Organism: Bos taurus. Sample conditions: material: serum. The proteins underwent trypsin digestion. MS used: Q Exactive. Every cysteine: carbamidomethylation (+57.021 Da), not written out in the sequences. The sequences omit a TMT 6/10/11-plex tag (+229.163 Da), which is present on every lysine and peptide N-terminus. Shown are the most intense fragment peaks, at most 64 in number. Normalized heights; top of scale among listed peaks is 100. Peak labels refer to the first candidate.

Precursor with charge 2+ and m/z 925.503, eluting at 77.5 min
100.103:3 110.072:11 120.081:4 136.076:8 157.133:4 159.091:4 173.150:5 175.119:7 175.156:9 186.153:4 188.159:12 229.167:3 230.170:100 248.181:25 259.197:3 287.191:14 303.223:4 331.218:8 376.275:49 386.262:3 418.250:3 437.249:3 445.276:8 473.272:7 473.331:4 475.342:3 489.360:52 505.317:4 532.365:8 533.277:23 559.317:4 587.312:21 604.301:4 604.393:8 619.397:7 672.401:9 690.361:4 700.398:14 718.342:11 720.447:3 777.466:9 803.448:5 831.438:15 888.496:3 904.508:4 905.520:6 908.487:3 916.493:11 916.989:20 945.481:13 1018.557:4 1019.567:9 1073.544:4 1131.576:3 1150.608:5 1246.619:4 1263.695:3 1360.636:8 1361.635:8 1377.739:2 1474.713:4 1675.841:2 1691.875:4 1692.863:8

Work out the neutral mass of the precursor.
1848.991 Da, found by subtracting 1.00728 from the m/z and multiplying the difference by 2.

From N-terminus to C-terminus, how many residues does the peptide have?
Peptide length = 13 residues.

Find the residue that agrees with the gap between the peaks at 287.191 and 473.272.
The two peaks differ by 186.081; this matches tryptophan (W), residue mass 186.079.

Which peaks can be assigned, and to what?
376.275 y1; 475.342 y2; 532.365 y3; 619.397 y4; 720.447 y5; 777.466 y6; 905.520 y7; 1019.567 y8; 1150.608 y9; 1263.695 y10; 1377.739 y11; 287.191 b1; 473.272 b2; 587.312 b3; 700.398 b4; 831.438 b5; 945.481 b6; 1073.544 b7; 888.496 y7-NH3; 259.197 a1; 445.276 a2; 559.317 a3; 672.401 a4; 803.448 a5; 916.493 prec-H2O++; 916.989 prec-NH3++; 159.091 imm W; 230.170 whole tag

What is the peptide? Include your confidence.
GWNLMNQGTSGVK
Match confidence: confident

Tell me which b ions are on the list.
b1, b2, b3, b4, b5, b6 and b7.

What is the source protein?
Vitamin K-dependent protein S (PROS1, P07224), residues 452 to 464.

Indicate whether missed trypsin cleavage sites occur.
No, none.